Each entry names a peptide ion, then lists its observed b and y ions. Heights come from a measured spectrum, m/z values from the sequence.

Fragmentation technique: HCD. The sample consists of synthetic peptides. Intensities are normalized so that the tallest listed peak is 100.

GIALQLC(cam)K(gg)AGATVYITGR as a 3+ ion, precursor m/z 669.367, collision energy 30
171.113 Th / 34 [b2+]
175.119 Th / 7 [y1+]
232.140 Th / 9 [y2+]
242.150 Th / 87 [b3+]
305.171 Th / 3 [y5++]
333.188 Th / 27 [y3+]
355.234 Th / 22 [b4+]
446.272 Th / 33 [y4+]
483.293 Th / 7 [b5+]
596.377 Th / 6 [b6+]
599.324 Th / 1 [b11++]
609.336 Th / 100 [y5+]
625.846 Th / 10 [y11++]
649.848 Th / 2 [b12++]
705.862 Th / 18 [y12++]
708.404 Th / 33 [y6+]
756.407 Th / 3 [b7+]
762.404 Th / 12 [y13++]
809.452 Th / 35 [y7+]
826.433 Th / 6 [y14++]
880.489 Th / 12 [y8+]
882.975 Th / 7 [y15++]
918.493 Th / 8 [y16++]
937.510 Th / 48 [y9+]
998.545 Th / 2 [b8+]
1008.547 Th / 34 [y10+]
1069.582 Th / 2 [b9+]
1126.604 Th / 3 [b10+]
1197.641 Th / 1 [b11+]
1250.685 Th / 7 [y11+]
1410.716 Th / 5 [y12+]
1523.800 Th / 2 [y13+]

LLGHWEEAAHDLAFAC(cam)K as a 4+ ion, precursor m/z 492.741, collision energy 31
147.113 Th / 23 [y1+]
227.175 Th / 12 [b2+]
263.128 Th / 1 [y4++]
307.143 Th / 48 [y2+]
378.181 Th / 29 [y3+]
420.532 Th / 4 [b11+++]
421.256 Th / 3 [b4+]
481.232 Th / 41 [y8++]
516.750 Th / 11 [y9++]
525.249 Th / 32 [y4+]
552.269 Th / 14 [y10++]
562.256 Th / 61 [y14+++]
572.780 Th / 1 [b10++]
581.263 Th / 100 [y15+++]
596.286 Th / 40 [y5+]
607.951 Th / 2 [b16+++]
616.790 Th / 19 [y11++]
618.958 Th / 89 [y16+++]
630.294 Th / 30 [b11++]
681.311 Th / 25 [y12++]
686.836 Th / 5 [b12++]
709.370 Th / 28 [y6+]
722.354 Th / 6 [b13++]
736.378 Th / 1 [b6+]
774.351 Th / 60 [y13++]
824.397 Th / 39 [y7+]
842.880 Th / 2 [y14++]
871.391 Th / 3 [y15++]
936.457 Th / 1 [b8+]
961.456 Th / 11 [y8+]
1007.495 Th / 2 [b9+]
1032.493 Th / 5 [y9+]
1103.530 Th / 3 [y10+]
1232.573 Th / 3 [y11+]

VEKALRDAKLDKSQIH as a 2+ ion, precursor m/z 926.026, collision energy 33
156.077 Th / 80 [y1+]
229.118 Th / 3 [b2+]
269.161 Th / 29 [y2+]
357.213 Th / 3 [b3+]
397.219 Th / 6 [y3+]
428.250 Th / 6 [b4+]
484.251 Th / 18 [y4+]
541.334 Th / 5 [b5+]
562.843 Th / 5 [b10++]
612.346 Th / 23 [y5+]
620.356 Th / 11 [b11++]
684.404 Th / 18 [b12++]
697.436 Th / 8 [b6+]
727.373 Th / 9 [y6+]
727.920 Th / 12 [b13++]
747.923 Th / 2 [y13++]
791.949 Th / 53 [b14++]
811.970 Th / 12 [y14++]
812.462 Th / 32 [b7+]
840.457 Th / 8 [y7+]
848.491 Th / 100 [b15++]
883.500 Th / 6 [b8+]
968.552 Th / 2 [y8+]
1011.595 Th / 17 [b9+]
1039.589 Th / 6 [y9+]
1124.679 Th / 12 [b10+]
1154.616 Th / 3 [y10+]
1239.706 Th / 52 [b11+]
1367.801 Th / 17 [b12+]
1454.833 Th / 5 [b13+]
1582.891 Th / 9 [b14+]
1695.975 Th / 8 [b15+]

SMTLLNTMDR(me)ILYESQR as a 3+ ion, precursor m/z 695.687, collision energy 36
175.119 Th / 12 [y1+]
219.080 Th / 24 [b2+]
320.127 Th / 24 [b3+]
390.210 Th / 17 [y3+]
539.804 Th / 32 [y8++]
597.317 Th / 12 [y9++]
662.838 Th / 6 [y10++]
682.315 Th / 19 [y5+]
713.361 Th / 21 [y11++]
761.386 Th / 4 [b7+]
770.383 Th / 74 [y12++]
795.400 Th / 16 [y6+]
826.925 Th / 100 [y13++]
883.467 Th / 36 [y14++]
908.484 Th / 5 [y7+]
933.991 Th / 82 [y15++]

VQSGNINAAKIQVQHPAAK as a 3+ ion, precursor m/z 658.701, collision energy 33
147.113 Th / 7 [y1+]
218.150 Th / 6 [y2+]
228.134 Th / 45 [b2+]
289.187 Th / 2 [y3+]
315.166 Th / 6 [b3+]
372.188 Th / 2 [b4+]
386.240 Th / 64 [y4+]
486.231 Th / 5 [b5+]
523.299 Th / 8 [y5+]
560.335 Th / 5 [y10++]
595.854 Th / 7 [y11++]
631.372 Th / 5 [y12++]
651.357 Th / 10 [y6+]
688.394 Th / 22 [y13++]
744.936 Th / 9 [y14++]
750.426 Th / 14 [y7+]
801.957 Th / 8 [y15++]
830.468 Th / 16 [y16++]
873.984 Th / 100 [y17++]
878.484 Th / 22 [y8+]
938.013 Th / 8 [y18++]
991.568 Th / 23 [y9+]
1119.663 Th / 11 [y10+]
1190.700 Th / 12 [y11+]
1261.738 Th / 3 [y12+]
1375.781 Th / 5 [y13+]

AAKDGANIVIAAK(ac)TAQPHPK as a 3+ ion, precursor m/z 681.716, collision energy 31
143.081 Th / 5 [b2+]
147.113 Th / 42 [y1+]
244.166 Th / 56 [y2+]
371.198 Th / 46 [b8++]
386.203 Th / 7 [b4+]
420.732 Th / 36 [b9++]
477.274 Th / 13 [b10++]
478.277 Th / 72 [y4+]
545.804 Th / 8 [y10++]
628.305 Th / 47 [b7+]
677.373 Th / 46 [y6+]
741.389 Th / 74 [b8+]
778.421 Th / 100 [y7+]
840.457 Th / 75 [b9+]
948.526 Th / 69 [y8+]
953.541 Th / 26 [b10+]
1019.563 Th / 81 [y9+]
1024.579 Th / 11 [b11+]
1090.600 Th / 60 [y10+]
1203.684 Th / 45 [y11+]

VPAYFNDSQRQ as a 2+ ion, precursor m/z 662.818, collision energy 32
147.076 Th / 28 [y1+]
197.128 Th / 31 [b2+]
268.166 Th / 22 [b3+]
303.178 Th / 8 [y2+]
431.229 Th / 14 [b4+]
518.268 Th / 41 [y4+]
529.239 Th / 5 [y8++]
564.757 Th / 3 [y9++]
589.783 Th / 4 [b10++]
613.283 Th / 90 [y10++]
633.295 Th / 21 [y5+]
747.338 Th / 71 [y6+]
894.406 Th / 100 [y7+]
1057.470 Th / 86 [y8+]
1128.507 Th / 78 [y9+]
1225.560 Th / 18 [y10+]